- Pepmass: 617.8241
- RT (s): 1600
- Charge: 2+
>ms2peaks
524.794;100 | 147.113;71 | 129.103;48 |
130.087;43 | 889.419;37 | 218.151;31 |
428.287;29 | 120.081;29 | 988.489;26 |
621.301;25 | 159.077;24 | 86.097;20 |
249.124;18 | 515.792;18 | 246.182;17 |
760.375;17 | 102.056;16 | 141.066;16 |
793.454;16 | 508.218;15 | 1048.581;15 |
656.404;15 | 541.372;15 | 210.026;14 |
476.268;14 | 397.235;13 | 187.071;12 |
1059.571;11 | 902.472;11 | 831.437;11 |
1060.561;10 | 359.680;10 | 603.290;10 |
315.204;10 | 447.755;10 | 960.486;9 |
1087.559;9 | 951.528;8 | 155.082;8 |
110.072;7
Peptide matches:
1. GEPGTHDLPLAK, 99%
Modifications: none
Chemical formula: C54H87N15O18
Precursor error: -1.4 ppm
Bond coverage: 9 of 11
Source protein: KAP NTPase domain-containing protein (FUG_LOCUS511582, A0A2H3FCZ3)
Residues: 95-106
Precursor neutral mass: 1233.634 Da
Stretches of unproven order: G1-E2, P9-L10
Fragment annotation: 86.097 (immonium L/I), 102.056 (immonium E), 110.072 (immonium H), 129.103 (y_1-H2O), 130.087 (y_1-NH3), 147.113 (y_1), 155.082 (int(PG)), 159.077 (a_2), 187.071 (b_2), 218.151 (y_2), 397.235 (y_7++), 428.287 (y_4), 447.755 (y_8++), 476.268 (y_9++), 508.218 (int(PGTHD)), 515.792 (y_10-H2O++), 524.794 (y_10++), 541.372 (y_5), 621.301 (int(PGTHDL)), 656.404 (y_6), 793.454 (y_7), 951.528 (y_9), 1048.581 (y_10)

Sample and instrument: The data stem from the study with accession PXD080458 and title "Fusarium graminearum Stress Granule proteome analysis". Source organism: Fusarium graminearum. The study characterises heat shock-induced stress granule-like structures in the wheat pathogen Fusarium graminearum, using purification followed by RNA-seq and proteomics. Proteins in the stress granule-enriched fraction were compared with whole-cell lysate under heat shock to find putative stress granule components, such as the mRNA export factor FgYra1. Sample details: extract: stress granule-enriched fraction. The protein sample was treated with trypsin for digestion. Instrument for these spectra: Q Exactive.